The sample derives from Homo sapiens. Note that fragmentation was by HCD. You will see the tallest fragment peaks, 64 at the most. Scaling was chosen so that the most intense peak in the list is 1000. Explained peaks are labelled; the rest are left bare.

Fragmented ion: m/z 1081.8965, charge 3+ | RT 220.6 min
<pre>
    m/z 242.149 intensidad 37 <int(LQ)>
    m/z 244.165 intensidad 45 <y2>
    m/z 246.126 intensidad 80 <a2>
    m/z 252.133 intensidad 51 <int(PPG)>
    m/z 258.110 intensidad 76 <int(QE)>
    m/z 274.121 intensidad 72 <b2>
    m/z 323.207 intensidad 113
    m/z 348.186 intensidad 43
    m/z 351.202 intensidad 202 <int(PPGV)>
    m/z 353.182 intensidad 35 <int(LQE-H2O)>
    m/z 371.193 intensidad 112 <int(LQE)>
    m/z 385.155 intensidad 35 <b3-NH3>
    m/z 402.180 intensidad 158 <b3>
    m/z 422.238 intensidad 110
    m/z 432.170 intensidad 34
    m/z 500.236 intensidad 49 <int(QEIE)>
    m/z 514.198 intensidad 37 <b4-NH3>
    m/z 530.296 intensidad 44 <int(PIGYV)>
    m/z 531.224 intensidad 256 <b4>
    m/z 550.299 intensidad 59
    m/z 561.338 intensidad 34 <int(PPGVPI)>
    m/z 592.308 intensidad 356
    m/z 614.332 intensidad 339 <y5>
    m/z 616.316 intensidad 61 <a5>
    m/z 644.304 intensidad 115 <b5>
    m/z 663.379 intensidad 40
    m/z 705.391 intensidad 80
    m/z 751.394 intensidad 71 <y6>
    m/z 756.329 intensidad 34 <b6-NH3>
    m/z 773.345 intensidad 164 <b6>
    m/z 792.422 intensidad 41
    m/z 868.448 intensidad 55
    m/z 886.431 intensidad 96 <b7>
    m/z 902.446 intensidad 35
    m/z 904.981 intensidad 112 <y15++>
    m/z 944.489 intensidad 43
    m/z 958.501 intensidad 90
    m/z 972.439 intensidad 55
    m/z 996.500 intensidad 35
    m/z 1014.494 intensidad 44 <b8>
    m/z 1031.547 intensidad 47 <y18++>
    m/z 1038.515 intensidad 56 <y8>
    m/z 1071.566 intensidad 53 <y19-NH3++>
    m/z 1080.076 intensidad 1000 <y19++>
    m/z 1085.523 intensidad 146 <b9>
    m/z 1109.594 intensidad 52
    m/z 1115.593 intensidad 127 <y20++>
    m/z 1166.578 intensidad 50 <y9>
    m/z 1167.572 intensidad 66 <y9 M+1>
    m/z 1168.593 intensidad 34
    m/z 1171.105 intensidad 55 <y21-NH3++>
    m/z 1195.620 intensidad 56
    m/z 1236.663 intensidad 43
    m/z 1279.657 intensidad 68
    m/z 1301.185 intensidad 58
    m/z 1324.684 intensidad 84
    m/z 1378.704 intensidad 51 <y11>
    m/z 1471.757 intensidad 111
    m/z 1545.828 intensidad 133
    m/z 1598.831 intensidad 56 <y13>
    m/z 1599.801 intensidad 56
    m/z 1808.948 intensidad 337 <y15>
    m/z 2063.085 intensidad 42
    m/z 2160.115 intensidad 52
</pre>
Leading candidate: C[Carbamidomethyl]LQEIEIQAPPGVPIGYVIQTWHPC[Carbamidomethyl]LPK - 99%
Formula: C149H231N37O40S2 | Error: +1.7 ppm | Share of listed intensity explained: 69% | Cleavages seen: 17 of 27 | Protein's organism: Homo sapiens | Precursor neutral mass: 3242.668 Da